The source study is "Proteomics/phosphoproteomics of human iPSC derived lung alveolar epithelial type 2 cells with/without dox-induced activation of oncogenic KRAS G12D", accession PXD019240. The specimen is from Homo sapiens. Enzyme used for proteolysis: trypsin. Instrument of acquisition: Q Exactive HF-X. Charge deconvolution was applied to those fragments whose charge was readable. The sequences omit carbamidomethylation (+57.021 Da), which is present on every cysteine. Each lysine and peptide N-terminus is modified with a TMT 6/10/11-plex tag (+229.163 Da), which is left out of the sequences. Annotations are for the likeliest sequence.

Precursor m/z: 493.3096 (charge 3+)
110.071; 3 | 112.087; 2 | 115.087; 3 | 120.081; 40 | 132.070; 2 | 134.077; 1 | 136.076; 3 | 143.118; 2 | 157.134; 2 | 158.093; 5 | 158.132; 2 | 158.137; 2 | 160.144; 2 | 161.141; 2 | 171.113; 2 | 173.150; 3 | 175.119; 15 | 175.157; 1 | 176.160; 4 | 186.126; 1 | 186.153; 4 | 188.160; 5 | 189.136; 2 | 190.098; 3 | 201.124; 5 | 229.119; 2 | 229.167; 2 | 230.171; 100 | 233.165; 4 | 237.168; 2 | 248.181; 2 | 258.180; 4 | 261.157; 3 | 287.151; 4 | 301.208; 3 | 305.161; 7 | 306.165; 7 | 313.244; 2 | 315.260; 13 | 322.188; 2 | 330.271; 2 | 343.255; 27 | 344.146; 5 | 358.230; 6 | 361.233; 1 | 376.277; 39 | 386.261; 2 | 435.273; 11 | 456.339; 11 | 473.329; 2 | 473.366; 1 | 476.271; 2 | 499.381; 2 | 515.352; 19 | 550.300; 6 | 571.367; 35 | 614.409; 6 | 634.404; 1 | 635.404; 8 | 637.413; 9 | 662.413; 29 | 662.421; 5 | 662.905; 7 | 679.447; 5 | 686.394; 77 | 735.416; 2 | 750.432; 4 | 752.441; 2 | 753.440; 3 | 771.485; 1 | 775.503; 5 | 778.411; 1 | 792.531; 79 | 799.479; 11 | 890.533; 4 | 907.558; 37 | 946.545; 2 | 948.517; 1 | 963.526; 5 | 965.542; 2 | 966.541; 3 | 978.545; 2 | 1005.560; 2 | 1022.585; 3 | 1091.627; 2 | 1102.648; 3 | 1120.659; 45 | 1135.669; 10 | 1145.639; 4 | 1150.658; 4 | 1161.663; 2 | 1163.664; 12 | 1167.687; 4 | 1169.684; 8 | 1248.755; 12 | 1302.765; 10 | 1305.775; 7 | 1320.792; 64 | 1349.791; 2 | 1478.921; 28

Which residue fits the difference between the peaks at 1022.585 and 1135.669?
They sit 113.084 apart, and that matches leucine or isoleucine (L/I) (residue mass 113.084).

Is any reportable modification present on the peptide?
The answer is no.

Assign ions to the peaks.
m/z 112.087: immonium R-17
m/z 120.081: immonium F
m/z 201.124: internal-LD-28
m/z 229.119: internal-LD
m/z 230.171: whole tag
m/z 258.180: y2-17^2+
m/z 315.260: a1
m/z 343.255: b1
m/z 344.146: internal-LDD
m/z 376.277: y1
m/z 456.339: b2
m/z 515.352: y2-17
m/z 571.367: b3
m/z 662.421: y3-17
m/z 679.447: y3
m/z 686.394: b4
m/z 771.485: a5
m/z 775.503: y4-17
m/z 792.531: y4
m/z 799.479: b5
m/z 890.533: y5-17
m/z 907.558: y5
m/z 946.545: b6
m/z 1005.560: y6-17
m/z 1022.585: y6
m/z 1102.648: b7
m/z 1135.669: y7

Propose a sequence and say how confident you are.
* LLDDLFRK, probability 0.99

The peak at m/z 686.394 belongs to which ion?
At m/z 686.394: b4, corresponding to the first 4 residues (LLDD), charge 1+.

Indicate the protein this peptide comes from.
Apoptotic chromatin condensation inducer in the nucleus (ACIN1, Q9UKV3), residues 1210 to 1217.

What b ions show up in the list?
b1, b2, b3, b4, b5, b6 and b7.